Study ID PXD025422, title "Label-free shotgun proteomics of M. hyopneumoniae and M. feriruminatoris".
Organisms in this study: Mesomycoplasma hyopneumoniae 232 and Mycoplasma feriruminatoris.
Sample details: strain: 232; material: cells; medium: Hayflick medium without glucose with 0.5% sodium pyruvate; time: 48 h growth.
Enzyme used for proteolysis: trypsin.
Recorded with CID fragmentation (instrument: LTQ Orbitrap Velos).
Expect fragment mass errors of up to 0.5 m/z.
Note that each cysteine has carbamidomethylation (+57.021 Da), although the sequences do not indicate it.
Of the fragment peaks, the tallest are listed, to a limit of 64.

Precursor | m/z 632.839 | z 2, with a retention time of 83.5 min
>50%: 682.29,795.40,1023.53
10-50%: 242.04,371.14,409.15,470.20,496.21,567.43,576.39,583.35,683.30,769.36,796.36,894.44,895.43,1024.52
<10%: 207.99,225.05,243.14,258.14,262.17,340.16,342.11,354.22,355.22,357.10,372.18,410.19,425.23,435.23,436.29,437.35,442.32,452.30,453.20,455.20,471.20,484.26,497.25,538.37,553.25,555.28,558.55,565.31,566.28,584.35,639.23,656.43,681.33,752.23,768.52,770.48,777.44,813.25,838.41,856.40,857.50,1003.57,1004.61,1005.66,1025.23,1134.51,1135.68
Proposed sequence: IQEVIWSFSR (prob. 99%)
PTMs: none | Formula: C59H89N15O16 | Explained intensity: 92% | Backbone bonds with an ion: 8 of 9 | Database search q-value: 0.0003 | Source protein: P110 membrane protein (p110, Q600G1) | Residues: 457-466 | Protein's organism: Mesomycoplasma hyopneumoniae
Fragment matches: y2 +SR at 262.17, y3 +F at 409.15, y4 +S at 496.21, y5 +W at 682.29, y6 +I at 795.40, y7 +V at 894.44, y8 +E at 1023.53, y9++ +Q at 576.39, b2 +IQ at 242.04, b3 +E at 371.14, b4 +V at 470.20, b5 +I at 583.35, b6 +W at 769.36, b7 +S at 856.40, y6-H2O at 777.44, y9-NH3 at 1134.51, y9-H2O++ at 567.43, b2-NH3 at 225.05, b4-H2O at 452.30, b4-NH3 at 453.20, b5-H2O at 565.31, b5-NH3 at 566.28, b7-H2O at 838.41, a4 at 442.32, a5 at 555.28, b3 isotope at 372.18, y3 isotope at 410.19, b4 isotope at 471.20, y4 isotope at 497.25, b5 isotope at 584.35, y5 isotope at 683.30, b6 isotope at 770.48, y6 isotope at 796.36, b7 isotope at 857.50, y7 isotope at 895.43, y8 isotope at 1024.52, y9-NH3 isotope at 1135.68